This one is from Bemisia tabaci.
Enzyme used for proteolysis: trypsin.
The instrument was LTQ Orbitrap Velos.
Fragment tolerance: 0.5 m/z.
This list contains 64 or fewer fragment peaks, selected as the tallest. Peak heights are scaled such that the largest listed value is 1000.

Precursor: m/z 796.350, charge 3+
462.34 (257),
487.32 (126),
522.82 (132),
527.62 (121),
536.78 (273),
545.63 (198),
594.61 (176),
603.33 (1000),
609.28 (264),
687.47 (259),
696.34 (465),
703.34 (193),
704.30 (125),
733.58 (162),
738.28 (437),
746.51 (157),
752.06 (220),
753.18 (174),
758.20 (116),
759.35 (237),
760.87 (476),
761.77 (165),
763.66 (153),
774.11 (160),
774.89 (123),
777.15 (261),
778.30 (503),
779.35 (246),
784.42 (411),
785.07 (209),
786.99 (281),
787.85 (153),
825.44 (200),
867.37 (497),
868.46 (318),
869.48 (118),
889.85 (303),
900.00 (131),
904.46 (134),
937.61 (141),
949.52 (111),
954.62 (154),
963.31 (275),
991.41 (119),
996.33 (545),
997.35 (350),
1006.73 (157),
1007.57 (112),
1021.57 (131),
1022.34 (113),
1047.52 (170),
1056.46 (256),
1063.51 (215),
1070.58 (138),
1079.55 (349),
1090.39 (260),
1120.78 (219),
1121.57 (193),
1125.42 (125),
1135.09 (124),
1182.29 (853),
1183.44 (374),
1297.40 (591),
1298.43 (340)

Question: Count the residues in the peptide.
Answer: 21 amino acid residues.

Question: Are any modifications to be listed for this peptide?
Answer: No modifications to list.

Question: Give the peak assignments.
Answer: b10-H2O^2 536.78, b10^2 545.63, b11^2 603.33, y5 609.28, b13^2 696.34, b6 703.34, y6 738.28, b14^2 760.87, b15^2 825.44, y7 867.37, y7+i 868.46, b16^2 889.85, b8 904.46, b17^2 or a9 963.31, b9 991.41, y8 996.33, y8+i 997.35, b18^2 1006.73, b19-H2O^2 1047.52, b19^2 1056.46, y19^2 1079.55, b10 1090.39, y9 1125.42, y10 1182.29, y10+i 1183.44, y11 1297.40, y11+i 1298.43

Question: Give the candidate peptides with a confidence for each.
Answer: TKDKDDNSSVDGEEEEFSVEK (confidence 99%)